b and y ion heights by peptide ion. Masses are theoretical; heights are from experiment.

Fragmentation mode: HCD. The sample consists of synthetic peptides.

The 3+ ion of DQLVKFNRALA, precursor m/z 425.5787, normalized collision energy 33
203.1390	8	y(2)
244.0928	69	b(2)
274.1761	1	y(3)
346.1979	1	y(6)(2+)
357.1768	6	b(3)
410.2454	100	y(7)(2+)
430.2773	6	y(4)
459.7796	40	y(8)(2+)
501.2800	2	b(8)(2+)
516.3217	17	y(9)(2+)
544.3202	24	y(5)
580.3510	1	y(10)(2+)
691.3886	68	y(6)
819.4835	35	y(7)
918.5519	4	y(8)

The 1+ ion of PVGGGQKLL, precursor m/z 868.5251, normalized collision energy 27
373.2809	7	y(3)
496.2514	35	b(6)
558.3610	5	y(5)
624.3464	80	b(7)
672.4039	44	y(7)
737.4304	100	b(8)
771.4723	10	y(8)

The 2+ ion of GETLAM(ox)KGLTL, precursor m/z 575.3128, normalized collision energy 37
132.1019	36	y(1)
187.0713	100	b(2)
233.1496	63	y(2)
288.1190	67	b(3)
401.2031	3	b(4)
472.2402	4	b(5)
531.3501	43	y(5)
678.3855	21	y(6)
747.3705	2	b(7)
749.4226	49	y(7)
804.3920	16	b(8)
862.5067	11	y(8)
917.4761	10	b(9)
963.5543	4	y(9)

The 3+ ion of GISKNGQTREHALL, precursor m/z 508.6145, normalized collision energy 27
132.1019	13	y(1)
171.1128	5	b(2)
245.1860	13	y(2)
258.1448	2	b(3)
316.2231	1	y(3)
512.7803	1	y(9)(2+)
536.2807	1	b(10)(2+)
569.8018	5	y(10)(2+)
604.8102	40	b(11)(2+)
633.8493	5	y(11)(2+)
640.3287	100	b(12)(2+)
677.3653	37	y(12)(2+)
696.8707	23	b(13)(2+)

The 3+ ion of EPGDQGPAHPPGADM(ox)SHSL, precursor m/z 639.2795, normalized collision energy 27
110.0706	4	immonium H
219.1339	2	y(2)
227.1026	1	b(2)
353.1472	4	y(6)(2+)
356.1928	2	y(3)
445.1936	2	b(9)(2+)
465.7029	2	y(9)(2+)
514.2293	30	y(10)(2+)
582.7587	10	y(11)(2+)
590.2603	4	y(5)
618.2773	4	y(12)(2+)
666.8037	29	y(13)(2+)
695.3145	100	y(14)(2+)
705.2872	2	y(6)
759.3437	8	y(15)(2+)
776.3243	2	y(7)
816.8572	2	y(16)(2+)
833.3458	3	y(8)
845.3679	16	y(17)(2+)
889.3799	5	b(9)
892.8683	1	b(18)(2+)
930.3986	7	y(9)
1027.4513	29	y(10)

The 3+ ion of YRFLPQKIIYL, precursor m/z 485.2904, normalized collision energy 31
132.1019	71	y(1)
295.1652	28	y(2)
320.1717	18	b(2)
339.1921	5	b(5)(2+)
403.2214	4	b(6)(2+)
437.7735	7	y(7)(2+)
467.2401	30	b(3)
523.8109	70	b(8)(2+)
580.3242	100	b(4)
649.4283	6	y(5)
805.4355	62	b(6)
933.5305	28	b(7)
1046.6145	4	b(8)

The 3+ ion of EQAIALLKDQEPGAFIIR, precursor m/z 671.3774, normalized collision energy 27
175.1190	4	y(1)
258.1085	19	b(2)
288.2030	4	y(2)
329.1456	19	b(3)
387.2371	60	y(7)(2+)
401.2871	4	y(3)
442.2296	5	b(4)
513.2667	3	b(5)
548.3555	7	y(4)
619.3926	4	y(5)
626.3508	3	b(6)
637.3486	19	y(11)(2+)
676.4141	12	y(6)
693.8906	26	y(12)(2+)
739.4349	1	b(7)
750.4327	30	y(13)(2+)
773.4669	87	y(7)
785.9512	100	y(14)(2+)
842.4932	29	y(15)(2+)
878.0118	56	y(16)(2+)
902.5094	9	y(8)
982.5568	5	b(9)
1030.5680	5	y(9)
1145.5950	12	y(10)
1239.6580	5	b(11)
1273.6899	3	y(11)
1386.7739	1	y(12)

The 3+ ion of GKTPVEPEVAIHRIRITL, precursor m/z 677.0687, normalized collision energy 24
132.1019	12	y(1)
186.1237	29	b(2)
242.1499	9	b(5)(2+)
287.1714	20	b(3)
612.3351	4	b(6)
709.4355	14	y(12)(2+)
773.9568	8	y(13)(2+)
823.4910	7	y(14)(2+)
872.0174	100	y(15)(2+)
922.5413	36	y(16)(2+)

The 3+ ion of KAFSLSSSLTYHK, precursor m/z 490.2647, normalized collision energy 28
147.1128	45	y(1)
200.1394	8	b(2)
274.1656	4	b(5)(2+)
274.6450	13	y(4)(2+)
284.1717	41	y(2)
317.6816	11	b(6)(2+)
347.2078	5	b(3)
374.7030	25	y(6)(2+)
404.7136	4	b(8)(2+)
418.2191	36	y(7)(2+)
434.2398	28	b(4)
447.2350	32	y(3)
461.7351	28	y(8)(2+)
518.2771	10	y(9)(2+)
547.3239	48	b(5)
548.2827	100	y(4)
561.7931	32	y(10)(2+)
635.3273	28	y(11)(2+)
661.3668	51	y(5)
661.8406	8	b(12)(2+)
670.8459	34	y(12)(2+)
721.3879	18	b(7)
748.3988	42	y(6)
808.4199	29	b(8)
835.4308	31	y(7)
922.4629	26	y(8)

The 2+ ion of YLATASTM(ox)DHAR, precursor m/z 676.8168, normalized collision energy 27
175.1190	6	y(1)
277.1547	81	b(2)
348.1918	25	b(3)
383.2150	18	y(3)
417.1822	6	y(7)(2+)
449.2395	14	b(4)
452.7007	9	y(8)(2+)
498.2419	8	y(4)
503.2245	30	y(9)(2+)
520.2766	8	b(5)
538.7431	99	y(10)(2+)
595.2852	24	y(11)(2+)
746.3250	27	y(6)
833.3571	68	y(7)
904.3942	56	y(8)
1005.4418	58	y(9)
1076.4789	100	y(10)
1107.4775	4	b(10)

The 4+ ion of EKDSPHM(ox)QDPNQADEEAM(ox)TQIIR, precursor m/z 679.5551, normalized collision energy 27
175.1190	53	y(1)
288.2030	35	y(2)
401.2871	51	y(3)
424.7366	18	y(7)(2+)
432.5155	22	b(11)(3+)
529.3456	40	y(4)
542.7219	51	b(9)(2+)
630.3933	100	y(5)
712.2990	56	b(12)(2+)
747.8175	34	b(13)(2+)
777.4287	57	y(6)
805.3310	48	b(14)(2+)
848.4658	70	y(7)
869.8523	50	b(15)(2+)
934.3736	66	b(16)(2+)
969.8922	31	b(17)(2+)
977.5084	28	y(8)
1084.4364	19	b(9)
1106.5510	20	y(9)